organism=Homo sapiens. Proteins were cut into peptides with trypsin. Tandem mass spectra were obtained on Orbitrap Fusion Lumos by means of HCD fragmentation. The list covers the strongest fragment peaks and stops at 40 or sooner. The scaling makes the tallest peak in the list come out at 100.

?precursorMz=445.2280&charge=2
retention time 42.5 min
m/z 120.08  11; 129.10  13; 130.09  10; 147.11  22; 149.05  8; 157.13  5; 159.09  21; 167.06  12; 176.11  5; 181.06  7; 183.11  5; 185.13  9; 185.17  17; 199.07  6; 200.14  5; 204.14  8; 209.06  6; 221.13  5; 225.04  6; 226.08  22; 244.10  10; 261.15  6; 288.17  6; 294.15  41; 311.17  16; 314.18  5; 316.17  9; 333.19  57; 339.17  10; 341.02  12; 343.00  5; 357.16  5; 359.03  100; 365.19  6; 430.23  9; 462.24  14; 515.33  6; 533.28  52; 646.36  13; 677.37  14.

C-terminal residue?
K (lysine).

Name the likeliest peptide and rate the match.
ENIAEWK
Confidence in the match: 99%

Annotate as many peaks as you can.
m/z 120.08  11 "?"; 129.10  13 "y1-H2O"; 130.09  10 "y1-NH3"; 147.11  22 "y1"; 149.05  8 "?"; 157.13  5 "int IA-CO"; 159.09  21 "immonium W"; 167.06  12 "?"; 176.11  5 "?"; 181.06  7 "?"; 183.11  5 "?"; 185.13  9 "int IA"; 185.17  17 "?"; 199.07  6 "?"; 200.14  5 "?"; 204.14  8 "?"; 209.06  6 "?"; 221.13  5 "?"; 225.04  6 "?"; 226.08  22 "b2-H2O"; 244.10  10 "b2"; 261.15  6 "?"; 288.17  6 "?"; 294.15  41 "?"; 311.17  16 "?"; 314.18  5 "int IAE"; 316.17  9 "y2-NH3"; 333.19  57 "y2"; 339.17  10 "b3-H2O"; 341.02  12 "?"; 343.00  5 "?"; 357.16  5 "?"; 359.03  100 "?"; 365.19  6 "?"; 430.23  9 "?"; 462.24  14 "y3"; 515.33  6 "?"; 533.28  52 "y4"; 646.36  13 "y5"; 677.37  14 "?".